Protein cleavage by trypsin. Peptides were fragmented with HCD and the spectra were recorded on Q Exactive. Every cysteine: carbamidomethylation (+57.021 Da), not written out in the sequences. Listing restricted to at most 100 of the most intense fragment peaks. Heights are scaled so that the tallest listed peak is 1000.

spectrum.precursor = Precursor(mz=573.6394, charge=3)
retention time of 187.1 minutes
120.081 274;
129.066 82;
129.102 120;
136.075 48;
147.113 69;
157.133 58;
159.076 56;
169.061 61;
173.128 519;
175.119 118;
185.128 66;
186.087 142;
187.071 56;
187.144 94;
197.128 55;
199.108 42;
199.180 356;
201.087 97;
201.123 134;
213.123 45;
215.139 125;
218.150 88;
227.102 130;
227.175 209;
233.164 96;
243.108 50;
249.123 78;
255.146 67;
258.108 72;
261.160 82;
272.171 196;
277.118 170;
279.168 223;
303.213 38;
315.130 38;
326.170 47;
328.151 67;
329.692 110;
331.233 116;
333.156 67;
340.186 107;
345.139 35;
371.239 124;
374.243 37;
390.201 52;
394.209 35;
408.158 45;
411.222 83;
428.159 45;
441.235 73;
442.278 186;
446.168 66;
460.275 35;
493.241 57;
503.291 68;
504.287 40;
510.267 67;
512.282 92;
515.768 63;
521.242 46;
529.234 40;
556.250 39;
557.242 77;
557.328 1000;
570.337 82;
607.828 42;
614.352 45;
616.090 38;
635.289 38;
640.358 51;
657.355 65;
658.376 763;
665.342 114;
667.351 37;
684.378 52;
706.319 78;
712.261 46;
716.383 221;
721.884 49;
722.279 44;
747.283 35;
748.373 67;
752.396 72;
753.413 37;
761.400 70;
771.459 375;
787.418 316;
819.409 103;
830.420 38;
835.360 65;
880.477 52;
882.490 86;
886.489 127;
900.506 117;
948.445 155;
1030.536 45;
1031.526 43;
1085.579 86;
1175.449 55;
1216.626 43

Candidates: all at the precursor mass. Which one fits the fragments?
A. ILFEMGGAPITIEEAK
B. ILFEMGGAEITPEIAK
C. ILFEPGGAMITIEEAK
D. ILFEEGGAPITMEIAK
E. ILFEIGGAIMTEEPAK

ILFEMGGAEITPEIAK, labeled B.

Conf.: almost certain, 99%
Matched peaks: 147.113 [y(1)+]; 218.150 [y(2)+]; 331.233 [y(3)+]; 460.275 [y(4)+]; 557.328 [y(5)+]; 279.168 [y(5)++]; 658.376 [y(6)+]; 329.692 [y(6)++]; 771.459 [y(7)+]; 900.506 [y(8)+]; 1085.579 [y(11)+]; 1216.626 [y(12)+]; 227.175 [b(2)+]; 374.243 [b(3)+]; 503.291 [b(4)+]; 748.373 [b(7)+]; 819.409 [b(8)+]; 948.445 [b(9)+]; 129.102 [y(1)-H2O+]; 201.123 [y(2)-NH3+]; 640.358 [y(6)-H2O+]; 882.490 [y(8)-H2O+]; 199.180 [a(2)+]; 129.066 [GA internal]; 157.133 [IA-CO internal]; 185.128 [IA internal]; 186.087 [GGA internal]; 187.144 [IT-CO internal]; 197.128 [IT-H2O internal]; 199.108 [TP internal]; 201.087 [AE internal]; 215.139 [IT internal]; 227.102 [PE internal]; 233.164 [LF-CO internal]; 249.123 [FE-CO internal]; 258.108 [GAE internal]; 261.160 [LF internal]; 277.118 [FE internal]; 315.130 [GGAE internal]; 328.151 [TPE internal]; 340.186 [PEI internal]; 390.201 [LFE internal]; 408.158 [FEM internal]; 411.222 [PEIA internal]; 441.235 [EITP internal]; 521.242 [LFEM internal]; 120.081 [imm F]